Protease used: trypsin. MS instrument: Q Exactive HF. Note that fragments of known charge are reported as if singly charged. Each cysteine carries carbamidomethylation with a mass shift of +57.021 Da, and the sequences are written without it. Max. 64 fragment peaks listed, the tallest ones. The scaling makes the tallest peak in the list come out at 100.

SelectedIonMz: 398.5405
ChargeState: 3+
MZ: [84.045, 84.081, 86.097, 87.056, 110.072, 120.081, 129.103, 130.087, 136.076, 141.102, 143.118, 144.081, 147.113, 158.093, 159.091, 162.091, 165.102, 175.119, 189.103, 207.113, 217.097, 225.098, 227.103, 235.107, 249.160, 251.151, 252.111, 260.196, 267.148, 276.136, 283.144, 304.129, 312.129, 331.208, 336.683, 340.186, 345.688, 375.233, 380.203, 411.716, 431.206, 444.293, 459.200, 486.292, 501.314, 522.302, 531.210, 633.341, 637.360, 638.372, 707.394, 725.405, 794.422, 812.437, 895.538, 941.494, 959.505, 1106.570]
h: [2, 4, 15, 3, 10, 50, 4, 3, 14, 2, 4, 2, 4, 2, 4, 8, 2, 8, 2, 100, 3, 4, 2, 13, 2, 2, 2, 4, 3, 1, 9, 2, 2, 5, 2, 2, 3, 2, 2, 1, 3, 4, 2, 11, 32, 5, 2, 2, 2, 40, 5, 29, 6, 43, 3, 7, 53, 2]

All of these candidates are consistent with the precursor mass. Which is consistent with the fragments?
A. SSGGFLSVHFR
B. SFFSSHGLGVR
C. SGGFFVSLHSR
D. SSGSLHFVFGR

SFFSSHGLGVR, labeled B. Number of matched b and y ions: 2 for A, 10 for B, 2 for C and 2 for D.

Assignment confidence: 0.99
Explained peaks:
L/I immonium	86.097
H immonium	110.072
F immonium	120.081
y1-17	158.093
y1	175.119
a2	207.113
b2-18	217.097
internal-SH	225.098
b2	235.107
internal-SSH	312.129
y3	331.208
y4	444.293
internal-FSSH	459.200
y5	501.314
y6	638.372
y7-18	707.394
y7	725.405
y8-18	794.422
y8	812.437
y9-18	941.494
y9	959.505
y10	1106.570